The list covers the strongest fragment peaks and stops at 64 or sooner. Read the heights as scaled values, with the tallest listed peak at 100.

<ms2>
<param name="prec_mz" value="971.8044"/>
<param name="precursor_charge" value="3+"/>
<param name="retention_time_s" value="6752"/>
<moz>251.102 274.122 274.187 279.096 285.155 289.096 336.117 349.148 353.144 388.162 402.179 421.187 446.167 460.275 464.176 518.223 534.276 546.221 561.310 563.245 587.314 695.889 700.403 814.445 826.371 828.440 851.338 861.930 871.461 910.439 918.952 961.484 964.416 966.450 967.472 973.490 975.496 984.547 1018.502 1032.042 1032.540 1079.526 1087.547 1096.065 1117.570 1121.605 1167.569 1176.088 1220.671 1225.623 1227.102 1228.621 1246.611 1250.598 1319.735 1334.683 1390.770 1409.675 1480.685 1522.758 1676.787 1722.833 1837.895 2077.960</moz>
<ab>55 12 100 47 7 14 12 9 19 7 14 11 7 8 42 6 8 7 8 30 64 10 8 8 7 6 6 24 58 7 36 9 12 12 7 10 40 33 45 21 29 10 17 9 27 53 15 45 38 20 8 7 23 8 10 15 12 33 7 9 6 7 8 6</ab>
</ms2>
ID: DYGQVC[Carbamidomethyl]QLLNGC[Carbamidomethyl]DAVVHLGNIPTDVR
Conf.: very high, 99%
Formula: C123H197N37O41S2
Theoretical neutral mass: 2912.3909 Da
Bond coverage: 19 of 25
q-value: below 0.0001
From protein: NAD-dependent epimerase/dehydratase (BATR1942_02400, A0ABN3Z690)
Position in protein: 73-98
Protein's organism: Bacillus atrophaeus
Stretches of unproven order: D1-Y2, G11-D13, P22-D24, V25-R26
Fragment assignments: 274.187 [y2], 587.314 [y5], 871.461 [y8], 251.102 [a2], 1121.605 [y10], 279.096 [b2], 1176.088 [y21++], 464.176 [b4], 975.496 [y18++], 1220.671 [y11], 918.952 [y17++], 984.547 [y9], 563.245 [b5], 1032.540 [y19++ isotope], 861.930 [y16++], 1032.042 [y19++], 1225.623 [y22++], 1087.547 [y20-NH3++], 1167.569 [y21-NH3++], 402.179 [internal C[Carbamidomethyl]QL], 289.096 [internal C[Carbamidomethyl]Q], 336.117 [b3], 1390.770 [y13], 964.416 [b8], 695.889 [y13++], 1319.735 [y12], 349.148 [internal YGQ], 1096.065 [y20++], 561.310 [y10++], 700.403 [y6], 814.445 [y7], 910.439 [y17-NH3++], 285.155 [y5-H2O++], 446.167 [b4-H2O], 388.162 [internal QVC[Carbamidomethyl]], 1722.833 [y16], 546.221 [b5-NH3], 851.338 [b7]

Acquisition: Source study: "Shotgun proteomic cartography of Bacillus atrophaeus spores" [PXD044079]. Organism(s): Bacillus atrophaeus ATCC 9372. Experimental condition: strain: ATCC 9372; material: spores; extract: SDS-PAGE single band, trypsin digest. Protease for the digest: trypsin. Recorded on Q Exactive HF.